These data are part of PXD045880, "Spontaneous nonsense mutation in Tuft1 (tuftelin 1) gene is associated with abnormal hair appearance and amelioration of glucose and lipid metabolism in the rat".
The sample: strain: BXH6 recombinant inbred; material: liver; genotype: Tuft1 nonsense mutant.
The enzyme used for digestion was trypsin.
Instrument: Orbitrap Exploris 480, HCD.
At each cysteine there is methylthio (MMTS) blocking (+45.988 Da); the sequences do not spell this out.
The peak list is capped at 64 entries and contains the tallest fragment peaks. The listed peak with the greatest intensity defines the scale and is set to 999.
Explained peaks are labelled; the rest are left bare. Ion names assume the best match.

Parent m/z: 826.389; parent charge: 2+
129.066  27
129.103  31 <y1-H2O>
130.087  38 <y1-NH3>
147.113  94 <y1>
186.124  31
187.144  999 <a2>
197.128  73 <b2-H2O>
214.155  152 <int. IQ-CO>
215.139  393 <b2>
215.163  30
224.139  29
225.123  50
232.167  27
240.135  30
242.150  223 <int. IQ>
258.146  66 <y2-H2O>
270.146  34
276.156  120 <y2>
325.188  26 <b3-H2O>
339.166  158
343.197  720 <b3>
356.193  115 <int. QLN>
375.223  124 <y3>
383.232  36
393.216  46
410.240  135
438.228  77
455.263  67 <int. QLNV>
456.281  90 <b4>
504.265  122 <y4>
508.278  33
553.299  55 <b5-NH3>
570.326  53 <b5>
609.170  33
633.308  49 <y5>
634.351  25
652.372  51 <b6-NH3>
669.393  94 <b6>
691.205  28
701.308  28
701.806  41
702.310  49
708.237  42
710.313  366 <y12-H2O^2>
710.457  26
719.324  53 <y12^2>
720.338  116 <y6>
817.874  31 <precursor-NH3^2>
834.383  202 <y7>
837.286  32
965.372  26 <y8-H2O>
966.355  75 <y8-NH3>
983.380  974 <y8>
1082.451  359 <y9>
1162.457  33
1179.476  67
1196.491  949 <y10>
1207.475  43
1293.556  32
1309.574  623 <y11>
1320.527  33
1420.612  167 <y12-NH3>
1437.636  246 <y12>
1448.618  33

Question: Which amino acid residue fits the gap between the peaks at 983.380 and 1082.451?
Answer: Gap: 99.071 | Match: valine (V) | Residue mass: 99.068

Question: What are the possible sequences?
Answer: TIQLNVCNSEEVEK, 0.99

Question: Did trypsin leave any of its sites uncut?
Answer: No.

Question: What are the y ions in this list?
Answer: y1, y2, y3, y4, y5, y6, y7, y8, y9, y10, y11 and y12.

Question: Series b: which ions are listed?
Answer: b2, b3, b4, b5 and b6.

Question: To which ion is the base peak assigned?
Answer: The ion observed at m/z 187.144 is a2. It represents the first 2 residues (TI), charge 1+, minus CO.